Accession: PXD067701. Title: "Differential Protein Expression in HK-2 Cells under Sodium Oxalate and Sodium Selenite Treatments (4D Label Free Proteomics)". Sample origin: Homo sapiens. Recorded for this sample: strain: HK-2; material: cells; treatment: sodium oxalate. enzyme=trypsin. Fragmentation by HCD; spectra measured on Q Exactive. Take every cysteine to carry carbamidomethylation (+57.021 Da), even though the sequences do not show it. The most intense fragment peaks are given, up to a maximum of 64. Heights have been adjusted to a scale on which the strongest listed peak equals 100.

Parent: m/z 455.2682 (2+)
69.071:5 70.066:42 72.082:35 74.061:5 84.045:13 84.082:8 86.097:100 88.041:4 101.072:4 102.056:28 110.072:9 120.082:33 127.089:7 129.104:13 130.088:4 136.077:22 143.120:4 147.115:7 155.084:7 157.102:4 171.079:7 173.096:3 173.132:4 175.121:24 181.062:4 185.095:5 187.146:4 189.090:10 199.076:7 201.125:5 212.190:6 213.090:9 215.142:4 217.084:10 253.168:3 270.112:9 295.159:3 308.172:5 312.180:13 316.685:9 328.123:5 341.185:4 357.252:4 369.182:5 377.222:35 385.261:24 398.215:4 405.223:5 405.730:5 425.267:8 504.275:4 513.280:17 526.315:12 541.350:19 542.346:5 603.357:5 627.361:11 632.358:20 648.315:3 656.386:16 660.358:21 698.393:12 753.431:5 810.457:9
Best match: VGPDGVPLR (probable, 95%)
Mods: none
Chemical formula: C40H68N12O12
Explained intensity: 50%
Bonds covered: 6 of 8
Fragment ions: 175.121 is y1, 385.261 is y3, 541.350 is y5, 656.386 is y6, 753.431 is y7, 377.222 is y7²⁺, 810.457 is y8, 405.730 is y8²⁺, 157.102 is b2, 369.182 is b4, 129.104 is a2, 341.185 is a4, 127.089 is int(GP-CO), 155.084 is int(GP), 185.095 is int(PD-CO), 213.090 is int(PD), 270.112 is int(GPD), 70.066 is imm P, 72.082 is imm V, 86.097 is imm L/I, 88.041 is imm D